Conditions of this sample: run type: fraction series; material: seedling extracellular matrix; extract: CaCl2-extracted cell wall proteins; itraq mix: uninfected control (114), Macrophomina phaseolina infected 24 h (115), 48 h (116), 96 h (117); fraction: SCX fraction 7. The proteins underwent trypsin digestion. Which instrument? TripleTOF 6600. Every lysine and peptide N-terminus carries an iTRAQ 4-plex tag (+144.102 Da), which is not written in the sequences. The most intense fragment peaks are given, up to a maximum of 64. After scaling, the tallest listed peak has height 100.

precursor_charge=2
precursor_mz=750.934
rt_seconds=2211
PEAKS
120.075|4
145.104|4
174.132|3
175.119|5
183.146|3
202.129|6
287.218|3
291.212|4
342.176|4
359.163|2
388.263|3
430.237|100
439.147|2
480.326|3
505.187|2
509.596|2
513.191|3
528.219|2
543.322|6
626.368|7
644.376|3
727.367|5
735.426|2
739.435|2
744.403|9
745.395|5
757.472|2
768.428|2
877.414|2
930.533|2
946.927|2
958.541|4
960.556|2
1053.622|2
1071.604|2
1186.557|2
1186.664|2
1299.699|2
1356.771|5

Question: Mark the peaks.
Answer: 175.119 (y1), 744.403 (y6), 958.541 (y8), 1071.604 (y9), 1186.664 (y10), 1299.699 (y11), 202.129 (b1), 430.237 (b3), 543.322 (b4), 644.376 (b5), 757.472 (b6), 727.367 (y6-NH3), 1053.622 (y9-H2O), 626.368 (b5-H2O), 739.435 (b6-H2O), 174.132 (a1), 287.218 (a2), 342.176 (internal PPF), 745.395 (y6 M+1)

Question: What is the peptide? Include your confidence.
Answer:
* GLDLTIPPFIDR [almost certain]